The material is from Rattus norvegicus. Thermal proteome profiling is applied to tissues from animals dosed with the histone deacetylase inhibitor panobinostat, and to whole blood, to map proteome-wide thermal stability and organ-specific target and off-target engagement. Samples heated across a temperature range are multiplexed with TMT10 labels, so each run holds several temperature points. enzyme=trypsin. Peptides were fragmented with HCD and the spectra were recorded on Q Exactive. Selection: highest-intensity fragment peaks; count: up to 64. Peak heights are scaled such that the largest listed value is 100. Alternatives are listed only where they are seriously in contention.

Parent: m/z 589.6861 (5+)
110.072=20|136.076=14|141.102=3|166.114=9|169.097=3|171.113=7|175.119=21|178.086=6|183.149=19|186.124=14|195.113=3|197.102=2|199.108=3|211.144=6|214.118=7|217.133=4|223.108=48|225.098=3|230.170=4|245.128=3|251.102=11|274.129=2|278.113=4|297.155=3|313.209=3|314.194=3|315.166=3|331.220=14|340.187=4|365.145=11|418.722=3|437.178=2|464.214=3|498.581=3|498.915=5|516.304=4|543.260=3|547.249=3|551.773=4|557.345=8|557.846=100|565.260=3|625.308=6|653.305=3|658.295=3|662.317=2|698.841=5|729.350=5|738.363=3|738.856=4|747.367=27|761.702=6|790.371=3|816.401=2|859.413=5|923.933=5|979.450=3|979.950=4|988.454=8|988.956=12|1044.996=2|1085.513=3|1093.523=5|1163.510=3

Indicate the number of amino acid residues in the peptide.
24 residues in total.

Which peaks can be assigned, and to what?
110.072	immonium H
136.076	immonium Y
166.114	y2^2+
171.113	int. TP-CO
175.119	y1
183.149	int. PI-CO
186.124	int. NV-CO
195.113	int. PP
197.102	int. SH-CO
199.108	int. TP
211.144	int. PI
214.118	int. NV
217.133	int. PF-CO
223.108	a2
225.098	int. SH
245.128	int. PF
251.102	b2
278.113	int. YN
297.155	int. NVT-H2O
313.209	y2-H2O
314.194	y2-NH3
315.166	int. NVT
331.220	y2
340.187	int. PIE
365.145	b3
418.722	y6^2+
464.214	b4
498.581	y11^3+
498.915	y11^3+ isotope
543.260	y4-NH3
547.249	b5-H2O
551.773	y8^2+
565.260	b5
625.308	y9^2+
658.295	int. PFFHE
662.317	b6
698.841	y10^2+
729.350	y17^3+
738.363	y11-H2O^2+
738.856	y11-NH3^2+
747.367	y11^2+
761.702	y18^3+
859.413	y13^2+
923.933	y14^2+
979.450	y15-H2O^2+
979.950	y15-NH3^2+
988.454	y15^2+
988.956	y15^2+ isotope
1044.996	y16^2+
1085.513	y8-NH3
1093.523	y17^2+

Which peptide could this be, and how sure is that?
SYNVTPPPIEESHPFFHEIYNDRR
Posterior probability: 99%